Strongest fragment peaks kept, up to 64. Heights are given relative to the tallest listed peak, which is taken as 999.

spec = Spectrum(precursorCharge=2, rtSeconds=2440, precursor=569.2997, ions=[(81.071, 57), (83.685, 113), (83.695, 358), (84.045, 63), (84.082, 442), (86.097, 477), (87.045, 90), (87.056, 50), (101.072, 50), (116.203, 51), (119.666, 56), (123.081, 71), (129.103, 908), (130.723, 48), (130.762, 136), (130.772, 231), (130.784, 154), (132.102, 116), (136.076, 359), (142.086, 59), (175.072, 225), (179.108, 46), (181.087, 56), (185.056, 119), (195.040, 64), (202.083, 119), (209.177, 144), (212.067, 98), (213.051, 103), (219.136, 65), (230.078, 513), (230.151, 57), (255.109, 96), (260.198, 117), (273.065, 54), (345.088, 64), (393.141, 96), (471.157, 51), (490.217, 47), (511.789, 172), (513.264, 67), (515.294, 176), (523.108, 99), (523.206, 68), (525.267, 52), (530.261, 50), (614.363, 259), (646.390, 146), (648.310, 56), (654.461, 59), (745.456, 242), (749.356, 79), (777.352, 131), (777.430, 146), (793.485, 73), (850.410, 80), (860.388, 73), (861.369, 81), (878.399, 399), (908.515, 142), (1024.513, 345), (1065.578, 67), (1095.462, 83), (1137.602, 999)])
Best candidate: DNYVRETKL
Reliability: 0.99
Also possible: none in contention
Monoisotopic mass: 1136.5826 Da | Mass error: +2.0 ppm | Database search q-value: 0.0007 | From protein: DDB1- and CUL4-associated factor 13 (DCAF13, Q9NV06) | Protein positions: 11-19
Assigned peaks: 132.102 [y1+]; 260.198 [y2+]; 646.390 [y5+]; 745.456 [y6+]; 908.515 [y7+]; 511.789 [y8++]; 230.078 [b2+]; 393.141 [b3+]; 648.310 [b5+]; 777.352 [b6+]; 878.399 [b7+]; 212.067 [b2-H2O+]; 213.051 [b2-NH3+]; 860.388 [b7-H2O+]; 861.369 [b7-NH3+]; 202.083 [a2+]; 749.356 [a6+]; 850.410 [a7+]; 515.294 [internal-RETK]; 84.045 [immonium E-H2O]; 84.082 [immonium K-NH3]; 86.097 [immonium L/I]; 87.056 [immonium N]; 136.076 [immonium Y]

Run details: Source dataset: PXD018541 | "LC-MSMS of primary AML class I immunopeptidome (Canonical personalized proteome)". Source species: Homo sapiens. The sample: material: leukemic blasts; clinical group: acute myeloid leukemia; extract: MHC class I peptides. The peptides were measured without protease digestion. Measured on Q Exactive HF.